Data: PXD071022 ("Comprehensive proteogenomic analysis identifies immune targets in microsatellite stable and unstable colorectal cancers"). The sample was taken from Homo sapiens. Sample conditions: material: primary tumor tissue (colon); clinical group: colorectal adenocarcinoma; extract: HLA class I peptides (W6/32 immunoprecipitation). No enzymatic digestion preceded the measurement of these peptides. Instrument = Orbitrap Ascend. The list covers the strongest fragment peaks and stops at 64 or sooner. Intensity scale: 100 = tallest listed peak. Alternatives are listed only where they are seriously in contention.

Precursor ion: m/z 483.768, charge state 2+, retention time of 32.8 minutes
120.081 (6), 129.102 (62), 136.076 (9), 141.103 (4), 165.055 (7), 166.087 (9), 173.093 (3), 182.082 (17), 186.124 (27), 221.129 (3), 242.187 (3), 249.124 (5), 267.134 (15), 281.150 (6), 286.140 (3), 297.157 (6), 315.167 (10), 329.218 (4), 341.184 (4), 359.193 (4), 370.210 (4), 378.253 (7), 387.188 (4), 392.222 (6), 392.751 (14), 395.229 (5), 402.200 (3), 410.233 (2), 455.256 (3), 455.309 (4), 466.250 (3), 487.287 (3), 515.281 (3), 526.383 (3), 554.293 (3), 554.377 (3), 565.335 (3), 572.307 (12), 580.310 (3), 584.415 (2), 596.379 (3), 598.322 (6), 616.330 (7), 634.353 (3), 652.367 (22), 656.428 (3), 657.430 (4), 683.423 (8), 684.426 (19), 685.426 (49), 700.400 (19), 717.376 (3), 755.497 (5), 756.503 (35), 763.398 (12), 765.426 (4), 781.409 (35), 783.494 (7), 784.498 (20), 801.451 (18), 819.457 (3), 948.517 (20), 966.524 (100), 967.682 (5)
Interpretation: GKESGLKTF
P(correct): 0.99
Formula: C43H71N11O14
Explained intensity: 46%
Bonds covered: 7 of 8
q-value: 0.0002
Organism: Homo sapiens
Observed mass: 965.521 Da
Residues the ladder does not order: G5-L6
Identified fragments: 120.081 (immonium F) | 166.087 (y(1)) | 186.124 (b(2)) | 249.124 (y(2)-H2O) | 267.134 (y(2)) | 297.157 (b(3)-H2O) | 315.167 (b(3)) | 387.188 (int ESGL) | 392.222 (b(8)-H2O²⁺) | 395.229 (y(3)) | 402.200 (b(4)) | 455.256 (y(8)²⁺) | 554.293 (b(6)-H2O) | 565.335 (y(5)) | 572.307 (b(6)) | 634.353 (y(6)-H2O) | 652.367 (y(6)) | 700.400 (b(7)) | 763.398 (y(7)-H2O) | 781.409 (y(7)) | 801.451 (b(8)) | 966.524 (precursor)